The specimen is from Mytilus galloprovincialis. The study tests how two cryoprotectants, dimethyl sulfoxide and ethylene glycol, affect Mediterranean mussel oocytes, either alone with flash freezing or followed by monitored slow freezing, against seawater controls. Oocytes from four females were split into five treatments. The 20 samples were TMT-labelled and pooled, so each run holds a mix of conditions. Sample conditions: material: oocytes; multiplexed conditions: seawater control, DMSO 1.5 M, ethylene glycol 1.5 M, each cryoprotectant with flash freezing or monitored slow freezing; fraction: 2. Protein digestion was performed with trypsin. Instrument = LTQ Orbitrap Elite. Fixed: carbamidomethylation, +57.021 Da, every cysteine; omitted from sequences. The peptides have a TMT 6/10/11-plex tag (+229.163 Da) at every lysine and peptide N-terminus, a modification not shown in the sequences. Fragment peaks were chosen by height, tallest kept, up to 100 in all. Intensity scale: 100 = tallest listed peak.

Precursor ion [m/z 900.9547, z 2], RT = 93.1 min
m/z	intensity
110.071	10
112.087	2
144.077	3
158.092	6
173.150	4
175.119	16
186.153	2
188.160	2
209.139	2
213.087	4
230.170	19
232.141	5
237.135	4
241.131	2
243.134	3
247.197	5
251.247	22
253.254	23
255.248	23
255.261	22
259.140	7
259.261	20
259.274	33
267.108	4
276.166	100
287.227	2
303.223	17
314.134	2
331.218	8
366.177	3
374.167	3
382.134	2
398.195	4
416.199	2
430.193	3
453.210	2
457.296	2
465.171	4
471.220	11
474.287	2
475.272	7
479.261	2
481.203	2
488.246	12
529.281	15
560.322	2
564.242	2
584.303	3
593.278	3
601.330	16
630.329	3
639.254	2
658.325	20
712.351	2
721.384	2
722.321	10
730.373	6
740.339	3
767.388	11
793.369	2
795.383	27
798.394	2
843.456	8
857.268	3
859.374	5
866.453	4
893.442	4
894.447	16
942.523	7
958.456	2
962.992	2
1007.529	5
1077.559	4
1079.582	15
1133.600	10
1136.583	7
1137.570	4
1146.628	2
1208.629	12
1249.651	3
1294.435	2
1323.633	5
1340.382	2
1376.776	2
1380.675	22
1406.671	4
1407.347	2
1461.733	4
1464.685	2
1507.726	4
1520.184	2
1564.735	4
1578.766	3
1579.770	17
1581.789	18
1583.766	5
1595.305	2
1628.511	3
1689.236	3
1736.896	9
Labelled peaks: [(110.07, "immonium H"), (112.09, "immonium R-NH3"), (158.09, "y1-NH3"), (175.12, "y1"), (230.17, "whole tag"), (259.14, "y2-NH3"), (276.17, "y2"), (303.22, "a1"), (314.13, "internal PDT"), (331.22, "b1"), (366.18, "internal EHV"), (374.17, "y3-NH3"), (382.13, "internal DEH"), (471.22, "y4-NH3"), (479.26, "internal EHVI"), (481.20, "internal DEHV"), (488.25, "y4"), (529.28, "b3-CH4SO"), (584.30, "y5-NH3"), (593.28, "b3"), (601.33, "y5"), (658.33, "b4-CH4SO"), (722.32, "b4"), (730.37, "y6"), (795.38, "b5-CH4SO"), (843.46, "y7"), (859.37, "b5"), (894.45, "b6-CH4SO"), (942.52, "y8"), (958.46, "b6"), (1007.53, "b7-CH4SO"), (1079.58, "y9"), (1136.58, "b8-CH4SO"), (1208.63, "y10"), (1461.73, "b11-CH4SO"), (1507.73, "b11-H2O")]
Best hit: TM[Oxidation]DEHVIELPDTR - very strong
Molecular formula: C73[13C]4H126N19[15N]O27S
Calculated mass: 1799.8927 Da
Explained intensity: 51%
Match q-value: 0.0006
Species: Mytilus galloprovincialis